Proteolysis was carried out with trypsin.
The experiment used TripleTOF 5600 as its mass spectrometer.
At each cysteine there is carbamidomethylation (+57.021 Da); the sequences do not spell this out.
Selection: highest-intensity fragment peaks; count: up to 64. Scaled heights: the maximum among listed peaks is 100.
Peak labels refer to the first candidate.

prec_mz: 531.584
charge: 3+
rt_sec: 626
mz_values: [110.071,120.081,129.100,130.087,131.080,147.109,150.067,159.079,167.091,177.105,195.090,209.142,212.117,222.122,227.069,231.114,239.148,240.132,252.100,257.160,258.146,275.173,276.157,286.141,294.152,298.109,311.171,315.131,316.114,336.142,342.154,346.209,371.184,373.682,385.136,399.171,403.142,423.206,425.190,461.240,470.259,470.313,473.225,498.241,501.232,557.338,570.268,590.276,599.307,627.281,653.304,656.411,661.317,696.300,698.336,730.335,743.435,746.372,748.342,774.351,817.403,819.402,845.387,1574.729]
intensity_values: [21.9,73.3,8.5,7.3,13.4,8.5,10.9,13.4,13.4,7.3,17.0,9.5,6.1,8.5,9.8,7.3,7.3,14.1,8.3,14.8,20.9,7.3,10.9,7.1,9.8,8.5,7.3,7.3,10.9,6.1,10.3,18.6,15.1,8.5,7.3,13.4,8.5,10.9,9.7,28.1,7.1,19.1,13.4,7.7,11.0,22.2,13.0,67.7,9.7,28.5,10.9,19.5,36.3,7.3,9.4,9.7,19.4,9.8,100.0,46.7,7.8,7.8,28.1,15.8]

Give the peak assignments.
275.17 y2 +QK
346.21 y3 +A
461.24 y4 +D
590.28 y5 +E
661.32 y6 +A
748.34 y7 +S
399.17 b4
498.24 b5 +V
627.28 b6 +E
774.35 b7 +F
845.39 b8 +A
423.21 b8^2
129.10 y1-H2O
130.09 y1-NH3
257.16 y2-H2O
258.15 y2-NH3
730.34 y7-H2O
177.11 a2
371.18 a4
294.15 internal GHV
316.11 internal AED
342.15 internal FGH
403.14 internal SAED
110.07 immonium H
120.08 immonium F

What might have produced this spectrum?
GFGHVEFASAEDAQK (confidence 99%)

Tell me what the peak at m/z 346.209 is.
The peak at m/z 346.209 is assigned to y3, which represents the last 3 residues (AQK), charge 1+.

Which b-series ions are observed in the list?
b4, b5, b6, b7 and b8.

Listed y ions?
y2, y3, y4, y5, y6 and y7.